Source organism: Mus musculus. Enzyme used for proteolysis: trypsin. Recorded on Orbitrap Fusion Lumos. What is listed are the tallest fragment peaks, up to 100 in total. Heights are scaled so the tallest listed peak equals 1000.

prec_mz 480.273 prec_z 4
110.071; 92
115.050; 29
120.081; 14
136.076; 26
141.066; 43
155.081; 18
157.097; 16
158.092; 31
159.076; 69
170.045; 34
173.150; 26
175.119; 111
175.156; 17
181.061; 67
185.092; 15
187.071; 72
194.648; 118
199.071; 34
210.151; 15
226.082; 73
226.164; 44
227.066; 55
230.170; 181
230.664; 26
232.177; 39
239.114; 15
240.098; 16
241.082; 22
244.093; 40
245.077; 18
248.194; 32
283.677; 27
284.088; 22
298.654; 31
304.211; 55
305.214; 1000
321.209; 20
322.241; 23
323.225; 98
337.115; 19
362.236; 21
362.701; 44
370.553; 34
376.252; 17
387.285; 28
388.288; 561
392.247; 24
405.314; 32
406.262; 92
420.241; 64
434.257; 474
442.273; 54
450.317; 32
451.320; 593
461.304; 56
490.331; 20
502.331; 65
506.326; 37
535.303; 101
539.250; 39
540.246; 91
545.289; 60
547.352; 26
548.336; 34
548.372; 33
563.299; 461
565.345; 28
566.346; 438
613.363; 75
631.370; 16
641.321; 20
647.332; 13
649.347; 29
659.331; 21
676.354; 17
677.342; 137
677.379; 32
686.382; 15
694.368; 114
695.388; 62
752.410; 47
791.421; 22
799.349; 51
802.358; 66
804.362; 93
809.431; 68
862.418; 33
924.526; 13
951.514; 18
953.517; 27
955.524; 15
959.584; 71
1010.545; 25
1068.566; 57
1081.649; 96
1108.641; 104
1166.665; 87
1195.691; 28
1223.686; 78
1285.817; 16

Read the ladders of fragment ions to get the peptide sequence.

The neutral mass is 1917.063 Da for the 4+ precursor at m/z 480.273.

y ladder, starting at 19.018 for water plus a proton, read from the C-terminus:
y1 451.320: +432.302 = K(+304.21)
y2 566.346: +115.026 = D
y3 695.388: +129.042 = E
y4 752.410: +57.022 = G
y5 809.431: +57.021 = G
Subtract the last y ion from the whole peptide (MH+): 1108.64 = residues left unassigned

With a proton (1.007) as the starting point, the b ladder from the N-terminus reads:
b1 434.257: +433.250 = E with the terminal +304.21
b2 563.299: +129.042 = E
b3 677.342: +114.043 = N
b5 1166.665: +489.323 = tentatively G + K(+304.21), order unknown
b6 1223.686: +57.021 = G
How far from the last b ion to MH+ minus water? 676.37 = residues left unassigned

The complement of y 809.431 lies 432.30 from b 677.342: K(+304.21)

(+304.21)-EENK(+304.21)GGEDK(+304.21) is the matched peptide, and its calculated mass is 1917.063 Da.

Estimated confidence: firm
Peak annotations: 305.214 (intact tag), 451.320 (y(1)), 434.257 (b(1)), 563.299 (b(2)), 566.346 (y(2)), 677.342 (b(3)), 535.303 (a(2)), 406.262 (a(1)), 1166.665 (b(5)), 1223.686 (b(6)), 226.082 (internal GGE-18), 809.431 (y(5)), 695.388 (y(3)), 545.289 (b(2)-18), 752.410 (y(4)), 226.164 (y(1)^2+), 244.093 (internal GGE), 548.336 (y(2)-18), 677.379 (y(3)-18), 649.347 (a(3)), 1195.691 (a(6)), 283.677 (y(2)^2+), 547.352 (internal K(+304.21)GG), 791.421 (y(5)-18), 659.331 (b(3)-18)